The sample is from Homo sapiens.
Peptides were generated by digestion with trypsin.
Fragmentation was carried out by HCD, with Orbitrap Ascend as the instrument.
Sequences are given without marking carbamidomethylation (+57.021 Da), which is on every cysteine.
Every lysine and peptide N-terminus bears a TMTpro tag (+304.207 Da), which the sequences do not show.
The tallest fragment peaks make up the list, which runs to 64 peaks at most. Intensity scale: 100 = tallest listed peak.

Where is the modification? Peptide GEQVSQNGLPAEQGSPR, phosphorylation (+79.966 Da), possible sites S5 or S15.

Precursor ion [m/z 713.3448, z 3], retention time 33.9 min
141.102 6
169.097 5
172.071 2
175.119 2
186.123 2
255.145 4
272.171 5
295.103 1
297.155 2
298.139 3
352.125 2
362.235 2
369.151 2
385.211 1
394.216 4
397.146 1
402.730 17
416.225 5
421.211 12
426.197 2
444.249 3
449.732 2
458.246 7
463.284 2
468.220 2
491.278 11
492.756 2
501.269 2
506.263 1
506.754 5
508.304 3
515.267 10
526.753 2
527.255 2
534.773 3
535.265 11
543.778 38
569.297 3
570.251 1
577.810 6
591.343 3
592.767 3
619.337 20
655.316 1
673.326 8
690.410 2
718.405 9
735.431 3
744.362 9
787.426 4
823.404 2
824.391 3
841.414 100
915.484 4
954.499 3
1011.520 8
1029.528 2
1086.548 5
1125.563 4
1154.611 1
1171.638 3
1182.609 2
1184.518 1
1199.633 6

site: S5 | peptide: GEQVS[Phospho]QNGLPAEQGSPR. S5 accounts for y8²⁺ at 421.211, y7 at 744.362 and y8 at 841.414, which S15 cannot do.

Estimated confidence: confident
Fragment assignments: internal-PA-CO at 141.102, internal-PA at 169.097, internal-NG at 172.071, y1 at 175.119, y2-NH3 at 255.145, y2 at 272.171, internal-PAE at 298.139, b1 at 362.235, y4 at 416.225, y8²⁺ at 421.211, internal-PAEQ at 426.197, a2 at 463.284, b2 at 491.278, y10²⁺ at 506.263, y5-NH3 at 527.255, internal-PAEQGS at 570.251, a3 at 591.343, b3 at 619.337, y6-H2O at 655.316, y6 at 673.326, a4 at 690.410, b4 at 718.405, y7 at 744.362, b5-H3PO4 at 787.426, y8-H2O at 823.404, y8 at 841.414, b6-H3PO4 at 915.484, y9 at 954.499, y10 at 1011.520, b7-H3PO4 at 1029.528, b8-H3PO4 at 1086.548, y11 at 1125.563, b8 at 1184.518, b9-H3PO4 at 1199.633